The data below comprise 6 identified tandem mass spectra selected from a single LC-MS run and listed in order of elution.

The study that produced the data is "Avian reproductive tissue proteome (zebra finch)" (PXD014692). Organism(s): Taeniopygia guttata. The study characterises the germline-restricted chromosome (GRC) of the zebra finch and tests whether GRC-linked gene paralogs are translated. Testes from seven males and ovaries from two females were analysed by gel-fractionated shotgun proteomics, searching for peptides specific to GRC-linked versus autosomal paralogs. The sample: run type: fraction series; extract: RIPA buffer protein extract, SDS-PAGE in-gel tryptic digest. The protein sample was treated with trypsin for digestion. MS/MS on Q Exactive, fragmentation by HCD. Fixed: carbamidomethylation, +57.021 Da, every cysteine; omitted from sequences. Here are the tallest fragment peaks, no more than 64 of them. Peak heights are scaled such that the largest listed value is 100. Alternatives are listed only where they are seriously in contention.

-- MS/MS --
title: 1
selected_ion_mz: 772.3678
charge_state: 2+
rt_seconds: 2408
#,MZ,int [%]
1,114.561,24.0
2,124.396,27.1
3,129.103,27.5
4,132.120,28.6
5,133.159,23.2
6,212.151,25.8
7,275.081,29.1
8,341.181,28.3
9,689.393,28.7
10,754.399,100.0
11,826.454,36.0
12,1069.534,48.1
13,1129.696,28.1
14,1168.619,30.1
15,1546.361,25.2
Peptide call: NCTVNEHVNSTLR
Match probability: 0.90
Ion assignments:
m/z 275.08: b2
m/z 689.39: y6
m/z 826.45: y7
m/z 1069.53: y9
m/z 1168.62: y10

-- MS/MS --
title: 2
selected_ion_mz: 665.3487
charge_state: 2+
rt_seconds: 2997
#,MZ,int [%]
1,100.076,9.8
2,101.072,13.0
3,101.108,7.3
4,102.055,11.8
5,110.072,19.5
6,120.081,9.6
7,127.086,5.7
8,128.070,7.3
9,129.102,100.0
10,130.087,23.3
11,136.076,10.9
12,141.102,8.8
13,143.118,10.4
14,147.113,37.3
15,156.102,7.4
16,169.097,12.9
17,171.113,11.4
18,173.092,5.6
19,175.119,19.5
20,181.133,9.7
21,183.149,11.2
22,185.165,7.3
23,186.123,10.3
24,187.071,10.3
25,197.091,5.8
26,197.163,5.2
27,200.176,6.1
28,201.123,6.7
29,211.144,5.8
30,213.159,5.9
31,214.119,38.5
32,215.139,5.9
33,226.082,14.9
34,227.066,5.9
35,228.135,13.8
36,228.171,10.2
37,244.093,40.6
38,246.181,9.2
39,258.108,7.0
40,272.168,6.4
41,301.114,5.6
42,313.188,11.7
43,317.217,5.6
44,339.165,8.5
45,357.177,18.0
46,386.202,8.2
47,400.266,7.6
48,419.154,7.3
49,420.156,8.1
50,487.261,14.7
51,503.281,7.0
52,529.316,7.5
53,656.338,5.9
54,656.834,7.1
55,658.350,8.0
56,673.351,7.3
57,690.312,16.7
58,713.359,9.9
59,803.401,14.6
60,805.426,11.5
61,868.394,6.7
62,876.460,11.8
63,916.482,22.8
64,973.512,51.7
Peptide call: QDLPAFEEKPR
Match probability: 0.90
Ion assignments:
m/z 101.07: a1
m/z 101.11: imm. K
m/z 102.06: imm. E
m/z 120.08: imm. F
m/z 175.12: y1
m/z 226.08: b2-H2O
m/z 227.07: b2-NH3
m/z 244.09: b2
m/z 272.17: y2
m/z 339.17: b3-H2O
m/z 357.18: b3
m/z 400.27: y3
m/z 487.26: y8²⁺
m/z 529.32: y4
m/z 656.34: p-H2O²⁺
m/z 656.83: p-NH3²⁺
m/z 658.35: y5
m/z 805.43: y6
m/z 876.46: y7
m/z 973.51: y8

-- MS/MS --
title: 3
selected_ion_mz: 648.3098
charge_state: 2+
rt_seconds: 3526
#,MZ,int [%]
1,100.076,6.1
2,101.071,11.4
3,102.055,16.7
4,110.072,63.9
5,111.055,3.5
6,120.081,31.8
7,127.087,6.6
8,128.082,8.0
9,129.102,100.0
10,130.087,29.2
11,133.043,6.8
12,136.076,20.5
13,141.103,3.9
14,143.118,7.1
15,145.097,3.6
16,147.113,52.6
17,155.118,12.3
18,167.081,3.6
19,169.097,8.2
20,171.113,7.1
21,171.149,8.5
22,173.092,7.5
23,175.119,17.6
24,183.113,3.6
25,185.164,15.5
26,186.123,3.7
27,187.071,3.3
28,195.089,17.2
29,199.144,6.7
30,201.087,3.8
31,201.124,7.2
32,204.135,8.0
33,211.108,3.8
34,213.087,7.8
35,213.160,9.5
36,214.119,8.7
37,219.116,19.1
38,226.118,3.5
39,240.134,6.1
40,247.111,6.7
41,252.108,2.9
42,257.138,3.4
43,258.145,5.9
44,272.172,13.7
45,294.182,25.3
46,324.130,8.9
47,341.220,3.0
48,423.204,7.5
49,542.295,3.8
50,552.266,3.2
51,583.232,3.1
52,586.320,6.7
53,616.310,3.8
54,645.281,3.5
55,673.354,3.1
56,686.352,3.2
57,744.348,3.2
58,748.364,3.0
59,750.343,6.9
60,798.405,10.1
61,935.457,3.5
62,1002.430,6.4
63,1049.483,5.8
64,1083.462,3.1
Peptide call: M[Oxidation]VNHFVEEFK
Match probability: 0.99
Ion assignments:
m/z 102.06: imm. E
m/z 110.07: imm. H
m/z 120.08: imm. F
m/z 129.10: y1-H2O
m/z 130.09: y1-NH3
m/z 147.11: y1
m/z 183.11: b2-CH4SO
m/z 219.12: a2
m/z 247.11: b2
m/z 294.18: y2
m/z 552.27: y4
m/z 616.31: p-CH4SO²⁺
m/z 645.28: b5
m/z 744.35: b6
m/z 798.41: y6
m/z 935.46: y7
m/z 1002.43: b8

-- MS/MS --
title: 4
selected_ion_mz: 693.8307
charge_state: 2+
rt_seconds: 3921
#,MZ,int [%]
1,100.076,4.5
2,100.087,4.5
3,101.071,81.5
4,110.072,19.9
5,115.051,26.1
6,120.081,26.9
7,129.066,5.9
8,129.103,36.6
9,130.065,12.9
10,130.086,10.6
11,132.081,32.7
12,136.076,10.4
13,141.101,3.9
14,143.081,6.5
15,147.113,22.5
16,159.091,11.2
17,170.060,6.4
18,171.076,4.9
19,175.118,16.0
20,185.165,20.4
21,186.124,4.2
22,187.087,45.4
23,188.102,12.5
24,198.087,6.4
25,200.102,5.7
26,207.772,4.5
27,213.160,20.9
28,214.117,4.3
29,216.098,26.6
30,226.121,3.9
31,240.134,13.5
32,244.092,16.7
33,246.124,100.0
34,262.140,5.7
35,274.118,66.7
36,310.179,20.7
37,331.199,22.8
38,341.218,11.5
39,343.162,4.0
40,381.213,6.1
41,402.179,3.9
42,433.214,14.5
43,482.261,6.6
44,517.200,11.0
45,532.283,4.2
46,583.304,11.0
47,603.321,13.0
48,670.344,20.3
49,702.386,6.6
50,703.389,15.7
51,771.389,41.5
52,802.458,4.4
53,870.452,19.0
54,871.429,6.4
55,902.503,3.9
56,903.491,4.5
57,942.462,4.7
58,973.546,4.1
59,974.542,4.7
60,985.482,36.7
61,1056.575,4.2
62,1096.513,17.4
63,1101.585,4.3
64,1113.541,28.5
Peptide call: SWQDVTSTTAYK
Match probability: 0.99
Ion assignments:
m/z 101.07: imm. Q
m/z 129.10: y1-H2O
m/z 130.09: y1-NH3
m/z 136.08: imm. Y
m/z 147.11: y1
m/z 159.09: imm. W
m/z 216.10: QD-CO internal
m/z 244.09: QD internal
m/z 246.12: a2
m/z 274.12: b2
m/z 310.18: y2
m/z 343.16: QDV internal
m/z 381.21: y3
m/z 402.18: b3
m/z 482.26: y4
m/z 517.20: b4
m/z 583.30: y5
m/z 670.34: y6
m/z 771.39: y7
m/z 870.45: y8
m/z 985.48: y9
m/z 1096.51: y10-NH3
m/z 1113.54: y10

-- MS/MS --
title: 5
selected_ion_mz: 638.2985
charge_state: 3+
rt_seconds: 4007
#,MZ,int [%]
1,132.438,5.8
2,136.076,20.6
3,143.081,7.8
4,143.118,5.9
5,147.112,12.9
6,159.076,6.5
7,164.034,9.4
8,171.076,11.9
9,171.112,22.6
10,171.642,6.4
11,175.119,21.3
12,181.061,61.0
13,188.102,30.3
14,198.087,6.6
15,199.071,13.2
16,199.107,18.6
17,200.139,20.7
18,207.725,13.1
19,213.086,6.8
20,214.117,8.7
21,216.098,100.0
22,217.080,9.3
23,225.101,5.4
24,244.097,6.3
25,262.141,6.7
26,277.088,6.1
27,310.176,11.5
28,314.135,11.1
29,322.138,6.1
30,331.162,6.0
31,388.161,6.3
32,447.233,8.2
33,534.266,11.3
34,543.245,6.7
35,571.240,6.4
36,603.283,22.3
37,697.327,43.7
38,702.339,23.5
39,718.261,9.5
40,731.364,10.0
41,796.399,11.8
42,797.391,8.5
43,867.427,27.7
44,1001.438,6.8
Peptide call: SQPTDQEM[Oxidation]LAVYSHYK
Match probability: 0.99
Ion assignments:
m/z 136.08: imm. Y
m/z 143.12: AV-CO internal
m/z 147.11: y1
m/z 171.11: AV internal
m/z 188.10: a2
m/z 198.09: b2-H2O
m/z 199.07: b2-NH3
m/z 199.11: PT internal
m/z 216.10: b2
m/z 217.08: TD internal
m/z 310.18: y2
m/z 314.14: PTD internal
m/z 388.16: YSH internal
m/z 447.23: y3
m/z 534.27: y4
m/z 697.33: y5
m/z 796.40: y6
m/z 867.43: y7

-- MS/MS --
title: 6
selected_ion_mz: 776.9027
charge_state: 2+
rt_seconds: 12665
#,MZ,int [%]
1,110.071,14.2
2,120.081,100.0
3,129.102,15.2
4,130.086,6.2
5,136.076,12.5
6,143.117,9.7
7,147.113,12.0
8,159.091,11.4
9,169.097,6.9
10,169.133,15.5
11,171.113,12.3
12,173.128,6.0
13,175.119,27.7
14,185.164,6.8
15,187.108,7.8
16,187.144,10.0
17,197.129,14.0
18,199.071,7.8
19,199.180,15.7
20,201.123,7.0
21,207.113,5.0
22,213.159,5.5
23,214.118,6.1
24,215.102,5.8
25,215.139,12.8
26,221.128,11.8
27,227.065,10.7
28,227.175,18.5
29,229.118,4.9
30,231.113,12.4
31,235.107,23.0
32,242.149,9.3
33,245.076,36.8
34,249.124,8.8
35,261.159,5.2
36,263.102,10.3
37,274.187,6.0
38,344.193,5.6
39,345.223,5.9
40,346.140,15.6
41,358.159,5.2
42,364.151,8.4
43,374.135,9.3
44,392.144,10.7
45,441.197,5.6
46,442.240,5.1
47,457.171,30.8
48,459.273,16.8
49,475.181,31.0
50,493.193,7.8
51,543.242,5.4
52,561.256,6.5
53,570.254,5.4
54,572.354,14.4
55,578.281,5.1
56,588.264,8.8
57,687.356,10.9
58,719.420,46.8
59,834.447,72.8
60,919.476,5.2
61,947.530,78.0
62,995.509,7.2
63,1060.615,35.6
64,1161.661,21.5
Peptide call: EDFTLLDFINAVR
Match probability: 0.99
Ion assignments:
m/z 120.08: imm. F
m/z 143.12: AV-CO internal
m/z 171.11: AV internal
m/z 175.12: y1
m/z 187.14: TL-CO internal
m/z 197.13: TL-H2O internal
m/z 199.18: LL-CO internal
m/z 201.12: LD-CO internal
m/z 215.14: TL internal
m/z 221.13: FT-CO internal
m/z 227.07: b2-H2O
m/z 227.18: LL internal
m/z 229.12: LD internal
m/z 231.11: FT-H2O internal
m/z 235.11: DF-CO internal
m/z 245.08: b2
m/z 249.12: FT internal
m/z 261.16: FI internal
m/z 263.10: DF internal
m/z 274.19: y2
m/z 345.22: y3
m/z 364.15: a3
m/z 374.14: b3-H2O
m/z 392.14: b3
m/z 442.24: y4-NH3
m/z 475.18: b4-H2O
m/z 493.19: b4
m/z 572.35: y5
m/z 588.26: b5-H2O
m/z 719.42: y6
m/z 834.45: y7
m/z 947.53: y8
m/z 1060.62: y9
m/z 1161.66: y10